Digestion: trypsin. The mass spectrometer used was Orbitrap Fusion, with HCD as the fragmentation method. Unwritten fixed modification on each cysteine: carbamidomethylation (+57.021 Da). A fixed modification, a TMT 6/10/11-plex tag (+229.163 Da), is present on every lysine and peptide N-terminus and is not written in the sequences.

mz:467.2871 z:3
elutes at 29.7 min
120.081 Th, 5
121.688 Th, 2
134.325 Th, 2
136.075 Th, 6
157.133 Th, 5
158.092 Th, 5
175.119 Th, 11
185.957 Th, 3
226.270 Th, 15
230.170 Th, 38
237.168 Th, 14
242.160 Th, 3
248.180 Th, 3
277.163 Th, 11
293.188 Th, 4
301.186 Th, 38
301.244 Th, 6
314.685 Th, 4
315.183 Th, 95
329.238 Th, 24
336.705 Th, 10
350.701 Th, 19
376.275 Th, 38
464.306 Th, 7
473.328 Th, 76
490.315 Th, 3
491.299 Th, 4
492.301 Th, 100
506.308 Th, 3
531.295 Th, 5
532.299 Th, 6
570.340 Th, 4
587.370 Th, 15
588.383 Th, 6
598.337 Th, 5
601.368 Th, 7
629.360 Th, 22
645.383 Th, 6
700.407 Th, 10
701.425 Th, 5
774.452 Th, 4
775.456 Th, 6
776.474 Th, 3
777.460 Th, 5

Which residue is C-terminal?
K (lysine).

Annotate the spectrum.
y1 at 376.275, y2 at 473.328, y2^2 at 237.168, y3 at 587.370, b1 at 329.238, b2 at 492.301, b3 at 629.360, b3^2 at 315.183, b4^2 at 350.701, y3-NH3 at 570.340, a1 at 301.244, a2 at 464.306, a3 at 601.368, Imm-Y at 136.075, whole tag at 230.170

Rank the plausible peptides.
VYHALNPK (confident, 99%)

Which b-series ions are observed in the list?
b1, b2, b3 and b4.